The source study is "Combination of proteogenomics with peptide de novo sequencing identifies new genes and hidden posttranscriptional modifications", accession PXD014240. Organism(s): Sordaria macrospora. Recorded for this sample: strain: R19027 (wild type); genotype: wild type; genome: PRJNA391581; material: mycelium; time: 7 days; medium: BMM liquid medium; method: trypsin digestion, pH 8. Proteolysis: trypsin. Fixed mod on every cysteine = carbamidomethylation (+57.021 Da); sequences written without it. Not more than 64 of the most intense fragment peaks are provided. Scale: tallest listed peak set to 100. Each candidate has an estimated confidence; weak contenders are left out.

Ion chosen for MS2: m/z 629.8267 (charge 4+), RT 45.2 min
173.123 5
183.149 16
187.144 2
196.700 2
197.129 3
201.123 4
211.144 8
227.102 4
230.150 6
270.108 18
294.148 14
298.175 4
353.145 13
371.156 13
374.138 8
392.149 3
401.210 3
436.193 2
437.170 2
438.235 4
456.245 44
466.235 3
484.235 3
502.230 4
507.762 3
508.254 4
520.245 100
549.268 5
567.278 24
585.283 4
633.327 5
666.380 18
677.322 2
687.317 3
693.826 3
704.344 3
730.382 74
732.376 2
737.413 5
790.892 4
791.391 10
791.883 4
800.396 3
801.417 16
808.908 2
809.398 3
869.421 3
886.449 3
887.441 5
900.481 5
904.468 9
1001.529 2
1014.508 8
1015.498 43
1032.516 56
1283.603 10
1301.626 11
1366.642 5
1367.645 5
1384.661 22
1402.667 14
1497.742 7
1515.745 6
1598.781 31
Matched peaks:
294.148: y2
520.245: y4
633.327: y5
730.382: y6
801.417: y7
401.210: y7^2+
900.481: y8
1001.529: y9
567.278: b5
704.344: b6
791.391: b7
904.468: b8
1032.516: b9
1301.626: b12
1402.667: b13
1515.745: b14
808.908: b15^2+
230.150: y2-CH4SO
456.245: y4-CH4SO
502.230: y4-H2O
666.380: y6-CH4SO
436.193: b4-H2O
437.170: b4-NH3
549.268: b5-H2O
687.317: b6-NH3
886.449: b8-H2O
887.441: b8-NH3
1014.508: b9-H2O
1015.498: b9-NH3
507.762: b9-H2O^2+
508.254: b9-NH3^2+
585.283: b11-NH3^2+
1283.603: b12-H2O
1384.661: b13-H2O
1497.742: b14-H2O
1598.781: b15-H2O
800.396: b15-NH3^2+
183.149: int. PI-CO
201.123: int. SL
211.144: int. PI
227.102: int. PE
270.108: int. PGD
371.156: int. PGDT
374.138: int. PEM[Oxidation]
Possible sequences:
1. QSTHLHSLQPGDTLTVAPIPEM[Oxidation]K (firm, 99%)
Modifications: oxidation on M22; Molecular formula: C109H178N30O36S; Precursor mass error: +1.4 ppm; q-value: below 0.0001; From protein: NADH-cytochrome b5 reductase (SMACR_03076, A0A8S8ZR34); Protein positions: 158-180; Taxon: Sordaria macrospora; Order not shown by the fragments: Q1-L5, P10-D12, P20-E21, M22-K23